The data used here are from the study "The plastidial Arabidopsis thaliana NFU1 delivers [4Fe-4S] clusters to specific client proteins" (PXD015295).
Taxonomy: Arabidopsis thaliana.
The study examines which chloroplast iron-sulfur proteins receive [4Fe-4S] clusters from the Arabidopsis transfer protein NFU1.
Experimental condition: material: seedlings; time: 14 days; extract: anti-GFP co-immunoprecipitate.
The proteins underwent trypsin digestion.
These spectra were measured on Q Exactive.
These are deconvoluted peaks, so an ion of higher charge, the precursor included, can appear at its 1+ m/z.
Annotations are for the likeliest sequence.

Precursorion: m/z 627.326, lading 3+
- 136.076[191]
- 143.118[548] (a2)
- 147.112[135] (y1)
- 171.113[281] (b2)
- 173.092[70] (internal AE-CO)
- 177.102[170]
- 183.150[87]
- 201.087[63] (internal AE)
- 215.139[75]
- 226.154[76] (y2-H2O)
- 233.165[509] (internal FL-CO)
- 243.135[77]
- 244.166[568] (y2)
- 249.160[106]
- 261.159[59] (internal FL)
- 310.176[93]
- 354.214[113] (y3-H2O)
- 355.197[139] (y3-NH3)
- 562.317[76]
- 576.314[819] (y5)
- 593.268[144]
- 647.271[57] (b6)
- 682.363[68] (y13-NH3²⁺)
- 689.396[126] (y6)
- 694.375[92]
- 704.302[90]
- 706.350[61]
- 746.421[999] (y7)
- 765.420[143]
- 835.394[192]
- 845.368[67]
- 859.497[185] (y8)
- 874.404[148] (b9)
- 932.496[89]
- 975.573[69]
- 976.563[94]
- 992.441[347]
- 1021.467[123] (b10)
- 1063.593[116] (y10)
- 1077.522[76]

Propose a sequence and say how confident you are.
AVAEEM[+15.9949]GIGFLGIGFQPK
Confidence: very high, 99%

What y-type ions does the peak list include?
y1, y2, y5, y6, y7, y8 and y10.

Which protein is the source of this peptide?
Glutamate--cysteine ligase, chloroplastic (GSH1, P46309), residues 198 to 215; number of other genes with the same peptide: 3.

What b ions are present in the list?
b2, b6, b9 and b10.